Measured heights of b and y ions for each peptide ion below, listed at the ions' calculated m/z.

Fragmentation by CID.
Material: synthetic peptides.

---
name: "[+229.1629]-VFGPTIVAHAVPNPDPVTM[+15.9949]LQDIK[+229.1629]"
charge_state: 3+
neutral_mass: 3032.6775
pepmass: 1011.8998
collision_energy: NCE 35
msms:
- [329.239, 2, "b1"]
- [376.276, 7, "y1"]
- [476.307, 3, "b2"]
- [489.360, 12, "y2"]
- [533.328, 4, "b3"]
- [576.342, 45, "b9++"]
- [604.387, 3, "y3"]
- [611.861, 92, "b10++"]
- [630.381, 1, "b4"]
- [645.370, 8, "y9++"]
- [661.395, 100, "b11++"]
- [709.922, 2, "b12++"]
- [731.429, 8, "b5"]
- [732.445, 7, "y4"]
- [751.410, 17, "y11++"]
- [766.943, 16, "b13++"]
- [808.432, 2, "y12++"]
- [815.469, 4, "b14++"]
- [844.513, 13, "b6"]
- [845.529, 10, "y5"]
- [856.958, 66, "y13++"]
- [872.983, 67, "b15++"]
- [906.492, 10, "y14++"]
- [921.509, 2, "b16++"]
- [942.011, 3, "y15++"]
- [943.581, 19, "b7"]
- [971.043, 7, "b17++"]
- [992.565, 6, "y6"]
- [1014.619, 16, "b8"]
- [1021.567, 1, "b18++"]
- [1093.612, 4, "y7"]
- [1095.593, 2, "y18++"]
- [1151.677, 8, "b9"]
- [1152.135, 4, "y19++"]
- [1202.659, 1, "y20++"]
- [1215.656, 3, "b21++"]
- [1222.715, 12, "b10"]
- [1251.185, 1, "y21++"]
- [1273.170, 12, "b22++"]
- [1279.696, 3, "y22++"]
- [1289.734, 37, "y9"]
- [1321.783, 46, "b11"]
- [1329.712, 9, "b23++"]
- [1353.230, 7, "y23++"]
- [1404.761, 1, "y10"]
- [1501.813, 13, "y11"]
- [1532.879, 3, "b13"]
- [1712.909, 49, "y13"]
- [1744.958, 2, "b15"]
- [1811.977, 3, "y14"]
- [1883.015, 1, "y15"]

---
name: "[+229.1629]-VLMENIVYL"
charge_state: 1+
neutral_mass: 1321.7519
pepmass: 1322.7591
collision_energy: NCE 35
msms:
- [442.323, 4, "b2"]
- [573.363, 7, "b3"]
- [702.406, 12, "b4"]
- [816.449, 38, "b5"]
- [929.533, 73, "b6"]
- [1028.601, 100, "b7"]
- [1191.665, 68, "b8"]

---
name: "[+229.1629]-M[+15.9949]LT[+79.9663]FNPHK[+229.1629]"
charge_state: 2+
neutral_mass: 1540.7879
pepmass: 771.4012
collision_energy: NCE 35
msms:
- [376.276, 31, "y1"]
- [377.206, 12, "b1"]
- [490.290, 18, "b2"]
- [513.335, 19, "y2"]
- [526.760, 3, "y6++"]
- [583.767, 38, "b7++"]
- [610.387, 100, "y3"]
- [671.304, 7, "b3"]
- [724.430, 36, "y4"]
- [818.372, 3, "b4"]
- [871.499, 95, "y5"]
- [932.415, 58, "b5"]
- [1029.468, 1, "b6"]
- [1052.513, 3, "y6"]
- [1165.597, 4, "y7"]
- [1166.527, 12, "b7"]

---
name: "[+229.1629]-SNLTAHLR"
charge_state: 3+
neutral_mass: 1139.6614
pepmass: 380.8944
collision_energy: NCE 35
msms:
- [144.605, 1, "y2++"]
- [175.119, 8, "y1"]
- [213.135, 30, "y3++"]
- [248.653, 22, "y4++"]
- [288.203, 21, "y2"]
- [299.177, 24, "y5++"]
- [317.202, 3, "b1"]
- [355.719, 7, "y6++"]
- [412.741, 14, "y7++"]
- [425.262, 69, "y3"]
- [427.240, 16, "b6++"]
- [431.245, 62, "b2"]
- [483.782, 7, "b7++"]
- [496.299, 100, "y4"]
- [544.329, 67, "b3"]
- [597.347, 33, "y5"]
- [645.377, 13, "b4"]
- [716.414, 10, "b5"]

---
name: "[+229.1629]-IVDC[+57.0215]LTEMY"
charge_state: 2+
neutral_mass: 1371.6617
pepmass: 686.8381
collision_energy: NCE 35
msms:
- [313.122, 22, "y2"]
- [442.323, 8, "b2"]
- [543.212, 5, "y4"]
- [557.350, 3, "b3"]
- [656.296, 5, "y5"]
- [717.380, 5, "b4"]
- [830.464, 24, "b5"]
- [931.512, 19, "b6"]
- [1030.422, 3, "y8"]
- [1060.555, 100, "b7"]
- [1191.595, 8, "b8"]

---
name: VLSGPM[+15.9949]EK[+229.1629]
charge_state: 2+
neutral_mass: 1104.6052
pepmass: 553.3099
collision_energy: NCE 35
msms:
- [213.160, 3, "b2"]
- [300.192, 3, "b3"]
- [357.213, 1, "b4"]
- [375.207, 25, "y4++"]
- [376.276, 12, "y1"]
- [403.718, 25, "y5++"]
- [447.234, 100, "y6++"]
- [454.266, 1, "b5"]
- [503.776, 8, "y7++"]
- [505.318, 5, "y2"]
- [652.354, 2, "y3"]
- [730.344, 3, "b7"]
- [749.406, 7, "y4"]
- [806.428, 9, "y5"]
- [893.460, 8, "y6"]

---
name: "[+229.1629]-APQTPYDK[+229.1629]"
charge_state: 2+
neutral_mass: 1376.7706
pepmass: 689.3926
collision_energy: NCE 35
msms:
- [301.207, 49, "b1"]
- [376.276, 73, "y1"]
- [398.260, 1, "b2"]
- [426.737, 3, "y5++"]
- [491.303, 9, "y2"]
- [526.319, 12, "b3"]
- [539.293, 14, "y7++"]
- [627.366, 26, "b4"]
- [654.366, 6, "y3"]
- [751.419, 71, "y4"]
- [852.466, 24, "y5"]
- [887.482, 3, "b6"]
- [980.525, 2, "y6"]
- [1002.509, 58, "b7"]
- [1077.578, 100, "y7"]